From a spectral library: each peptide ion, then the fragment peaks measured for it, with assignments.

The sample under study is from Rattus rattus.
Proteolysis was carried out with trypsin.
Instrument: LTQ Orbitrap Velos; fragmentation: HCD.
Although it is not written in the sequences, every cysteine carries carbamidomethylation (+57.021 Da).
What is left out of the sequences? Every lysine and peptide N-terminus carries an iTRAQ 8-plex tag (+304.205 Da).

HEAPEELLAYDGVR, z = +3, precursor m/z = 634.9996
102.055   15 = imm(E) / 110.071   34 = imm(H) / 129.102   7 = GV-CO internal / 136.076   14 = imm(Y) / 139.087   4
141.095   8 / 143.101   8 / 145.102   8 / 147.110   5 / 153.109   7
157.098   6 = GV internal / 158.093   17 = y1-NH3 / 169.098   5 = AP internal / 175.119   41 = y1 / 199.108   27 = PE-CO internal
201.185   6 / 207.113   6 / 207.640   9 / 215.140   4 / 219.195   6
221.638   51 = b1^2 / 227.103   41 = PE internal / 227.175   4 = LL internal / 257.161   4 = y2-NH3 / 259.093   7 = EE internal
272.162   12 / 279.098   5 = YD internal / 286.159   45 = b2^2 / 296.172   9 / 298.676   5
305.209   10 = cleaved tag / 312.673   4 = b3-H2O^2 / 314.183   7 = y3-NH3 / 321.678   42 = b3^2 / 328.151   4
331.209   100 = y3 / 336.120   10 = YDG internal / 353.128   6 / 356.146   47 = PEE internal / 370.204   7 = b4^2
372.177   4 = EEL internal / 407.181   5 / 414.274   21 = a1 / 420.236   5 / 420.728   5
424.166   7 / 429.210   8 = y4-NH3 / 434.726   16 = b5^2 / 442.269   52 = b1 / 446.236   10 = y4
469.229   8 = PEEL internal / 499.247   14 = b6^2 / 543.317   11 = a2 / 571.311   48 = b2 / 592.274   5 = y5-NH3
609.299   19 = y5 / 614.356   7 = a3 / 642.349   51 = b3 / 680.337   45 = y6 / 793.422   25 = y7
868.444   6 = b5 / 906.507   10 = y8 / 997.485   8 = b6 / 1035.550   7 = y9
Estimated probability: 0.99

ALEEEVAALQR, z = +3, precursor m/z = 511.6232
101.071   5 = imm(Q) / 102.055   44 = imm(E) / 130.050   4 / 141.094   5 / 143.082   3 = AA internal
143.101   4 / 143.117   4 = VA-CO internal / 145.102   5 / 147.109   4 / 153.110   4
154.061   3 / 157.134   7 = AL-CO internal / 158.092   7 = y1-NH3 / 171.113   6 = VA internal / 175.119   36 = y1
183.113   4 / 185.129   3 = AL internal / 195.076   3 / 201.124   4 / 201.184   6
203.183   3 / 213.087   3 / 219.194   5 / 226.119   3 / 231.097   4 = EE-CO internal
241.082   18 = EE-H2O internal / 242.150   14 = LQ internal / 243.132   3 = LE internal / 251.114   3 / 252.097   3
256.166   3 = AAL internal / 259.092   12 = EE internal / 268.141   9 / 269.124   7 / 282.145   3
286.151   22 = y2-NH3 / 303.177   12 = y2 / 304.226   6 / 305.209   8 = cleaved tag / 348.252   7 = a1
375.245   3 / 376.247   100 = b1 / 382.207   6 / 399.236   6 = y3-NH3 / 416.261   19 = y3
429.089   13 / 445.120   88 / 461.336   12 = a2 / 470.272   4 = y4-NH3 / 487.299   37 = y4
489.331   40 = b2 / 533.319   3 / 541.309   4 = y5-NH3 / 558.336   62 = y5 / 590.378   7 = a3
618.373   41 = b3 / 657.404   21 = y6 / 719.423   6 = a4 / 747.416   30 = b4 / 786.446   8 = y7
848.462   5 = a5 / 876.459   29 = b5 / 915.487   5 = y8 / 975.524   3 = b6
Estimated probability: 0.99

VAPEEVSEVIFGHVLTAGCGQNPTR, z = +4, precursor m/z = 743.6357
102.055   16 = imm(E) / 110.071   28 = imm(H) / 133.043   6 = imm(C(cam)) / 133.086   14 / 141.094   6
143.101   6 / 145.108   5 / 147.109   5 / 167.093   6 = GH-CO internal / 175.119   17 = y1
195.088   10 = GH internal / 199.071   5 = SE-H2O internal / 199.108   9 = PT internal / 201.184   13 / 203.183   6
209.139   7 = HV-CO internal / 217.082   19 = SE internal / 219.195   9 / 221.193   5 / 227.103   18 = PE internal
237.135   6 = HV internal / 294.156   10 = GHV internal / 298.140   8 = APE internal / 305.210   9 = cleaved tag / 316.150   13 = EVS internal
342.156   20 = FGH internal / 356.145   27 = PEE internal / 356.192   7 = y3-NH3 / 373.219   33 = y3 / 376.281   7 = a1
404.278   71 = b1 / 415.732   5 / 418.293   9 / 427.183   8 = APEE internal / 441.225   9 = FGHV internal
445.120   10 / 447.322   6 = a2 / 451.315   7 / 455.246   6 = IFGH internal / 470.235   5 = y4-NH3
474.312   5 / 475.315   100 = b2 / 487.262   20 = y4 / 526.313   11 / 554.308   15
615.316   7 = y5 / 637.341   5 / 672.342   32 = y6 / 701.411   27 = b4 / 830.453   66 = b5
832.365   13 = y7 / 836.456   6 / 849.952   9 = b13^2 / 869.452   5 / 889.394   30 = y8
899.988   5 / 929.521   10 = b6 / 960.432   20 = y9 / 998.543   9 = b7-H2O / 1061.478   30 = y10
1145.598   13 = b8 / 1174.561   28 = y11 / 1244.659   5 = b9 / 1273.630   12 = y12
Estimated probability: 0.99